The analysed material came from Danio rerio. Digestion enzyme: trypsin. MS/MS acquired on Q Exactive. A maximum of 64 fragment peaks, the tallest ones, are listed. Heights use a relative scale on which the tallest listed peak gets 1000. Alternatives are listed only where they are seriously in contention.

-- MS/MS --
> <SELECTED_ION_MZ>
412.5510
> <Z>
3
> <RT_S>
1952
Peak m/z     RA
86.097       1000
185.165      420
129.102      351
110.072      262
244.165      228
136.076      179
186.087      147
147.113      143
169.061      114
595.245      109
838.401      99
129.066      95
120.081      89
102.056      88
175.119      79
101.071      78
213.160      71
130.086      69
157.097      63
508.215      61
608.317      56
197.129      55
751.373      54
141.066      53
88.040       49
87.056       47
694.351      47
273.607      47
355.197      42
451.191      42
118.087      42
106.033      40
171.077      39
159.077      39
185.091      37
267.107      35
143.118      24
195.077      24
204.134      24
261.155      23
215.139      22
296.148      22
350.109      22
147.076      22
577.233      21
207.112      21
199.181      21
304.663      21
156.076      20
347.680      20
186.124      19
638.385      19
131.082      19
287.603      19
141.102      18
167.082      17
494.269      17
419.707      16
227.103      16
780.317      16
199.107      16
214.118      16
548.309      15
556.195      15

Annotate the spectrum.
y1	147.11
y2	244.17
y6	694.35
y6^2+	347.68
y7	751.37
y8	838.40
y8^2+	419.71
b2	213.16
y1-18	129.10
y1-17	130.09
y3-18	355.20
a2	185.17
int VG	157.10
int PS-18	167.08
int PS	185.09
int GQ	186.09
int EP-28	199.11
int EP	227.10
int HE	267.11
int PSHE	451.19
imm L/I	86.10
imm Q	101.07
imm E	102.06
imm H	110.07

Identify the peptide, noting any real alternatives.
LVGQSGPSHEPK [99%]